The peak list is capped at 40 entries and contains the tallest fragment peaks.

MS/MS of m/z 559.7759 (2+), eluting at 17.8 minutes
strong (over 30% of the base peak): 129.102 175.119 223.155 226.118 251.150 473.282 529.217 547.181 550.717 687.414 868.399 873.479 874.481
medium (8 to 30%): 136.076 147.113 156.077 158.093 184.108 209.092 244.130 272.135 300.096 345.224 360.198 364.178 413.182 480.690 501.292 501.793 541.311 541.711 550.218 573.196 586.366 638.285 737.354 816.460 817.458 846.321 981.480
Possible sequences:
* HLMVYGNER - 0.99
Chemical formula: C48H75N15O14S
Calculated mass: 1117.5339 Da
Explained intensity: 26%
Cleavages seen: 5 of 8
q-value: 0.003
Species: Homo sapiens
Precursor neutral mass: 1117.537 Da
Specificity: one end was not made by the enzyme
Stretches of unproven order: Y5-E8
What each peak is: Imm-Y 136.076; y1-NH3 158.093; y1 175.119; a2 223.155; b2 251.150; b3-H2O 364.178; y5 638.285; y6 737.354; y7 868.399; y8 981.480

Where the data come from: The sample is from Homo sapiens. Sample conditions: strain: HBMEC (human brain microvascular endothelial cells). Proteolysis: trypsin. For these measurements the instrument was Q Exactive HF and fragmentation was done by HCD.